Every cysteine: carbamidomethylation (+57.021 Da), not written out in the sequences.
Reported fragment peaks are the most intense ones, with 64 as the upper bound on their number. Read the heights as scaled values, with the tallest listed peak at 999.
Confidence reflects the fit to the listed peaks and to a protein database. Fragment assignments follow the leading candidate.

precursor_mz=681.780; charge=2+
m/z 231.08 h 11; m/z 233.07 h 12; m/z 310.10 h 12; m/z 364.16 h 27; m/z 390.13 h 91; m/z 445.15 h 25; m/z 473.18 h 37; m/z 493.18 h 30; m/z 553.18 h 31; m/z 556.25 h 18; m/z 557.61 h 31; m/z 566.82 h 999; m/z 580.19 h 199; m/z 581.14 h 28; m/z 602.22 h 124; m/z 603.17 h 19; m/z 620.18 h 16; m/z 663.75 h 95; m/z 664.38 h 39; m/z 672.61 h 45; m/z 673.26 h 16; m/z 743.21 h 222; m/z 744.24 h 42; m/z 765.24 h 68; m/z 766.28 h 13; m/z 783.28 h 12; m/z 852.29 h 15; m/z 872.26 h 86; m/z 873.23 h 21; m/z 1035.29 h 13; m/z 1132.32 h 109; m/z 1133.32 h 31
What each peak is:
364.16,y3
493.18,y4
580.19,y5
743.21,y6
872.26,y7
1132.32,y9
566.82,y9²⁺
231.08,b2
620.18,b5
783.28,b6
557.61,y9-H2O²⁺
310.10,b3-H2O
473.18,b4-H2O
602.22,b5-H2O
765.24,b6-H2O
852.29,b7-H2O
672.61,p-H2O²⁺
581.14,y5 isotope
744.24,y6 isotope
766.28,b6-H2O isotope
873.23,y7 isotope
1133.32,y9 isotope
Rank 1: ETPYEYSECGK 0.99

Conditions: Instrument and fragmentation method: Orbitrap Fusion ETD, CID. Fragments were measured at unit resolution, so match them within 0.5 m/z. Origin: chemical peptide synthesis.